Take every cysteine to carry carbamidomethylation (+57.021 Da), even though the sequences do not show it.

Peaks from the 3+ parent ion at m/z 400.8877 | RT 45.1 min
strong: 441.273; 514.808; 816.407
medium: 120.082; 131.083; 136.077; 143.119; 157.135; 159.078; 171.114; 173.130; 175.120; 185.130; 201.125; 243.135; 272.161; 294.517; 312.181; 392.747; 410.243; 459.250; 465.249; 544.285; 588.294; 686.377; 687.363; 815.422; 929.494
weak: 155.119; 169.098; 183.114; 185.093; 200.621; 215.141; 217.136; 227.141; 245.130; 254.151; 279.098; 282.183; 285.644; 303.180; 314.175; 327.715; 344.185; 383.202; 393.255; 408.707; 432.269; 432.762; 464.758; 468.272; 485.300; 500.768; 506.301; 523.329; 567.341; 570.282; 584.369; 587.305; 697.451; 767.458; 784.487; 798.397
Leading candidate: LSALEVQ(deam)FHR
Chance of being right: 99%
Modified residues: deamidation on Q7
Molecular formula: C54H85N15O16
Mass error: +9.5 ppm
Explained intensity: 51%
Source protein: Regulator of nonsense transcripts 3A (UPF3A, Q9H1J1)
Neutral mass: 1199.641 Da
Order not shown by the fragments: none
Peak identities:
imm F: 120.082
internal SA-CO: 131.083
internal AL-CO: 157.135
internal SA: 159.078
a2: 173.130
y1: 175.120
b2-H2O: 183.114
internal AL: 185.130
b2: 201.125
internal LE-CO: 215.141
internal LE: 243.135
b3-H2O: 254.151
b3: 272.161
y2: 312.181
internal ALE: 314.175
y5²⁺: 344.185
y6²⁺: 408.707
y3: 459.250
y7²⁺: 465.249
y8²⁺: 500.768
y9²⁺: 544.285
y4-H2O: 570.282
y4: 588.294
y5: 687.363
y6-H2O: 798.397
y6: 816.407
y7: 929.494

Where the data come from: Origin (species): Homo sapiens. The protein sample was treated with trypsin for digestion. Fragmentation by HCD.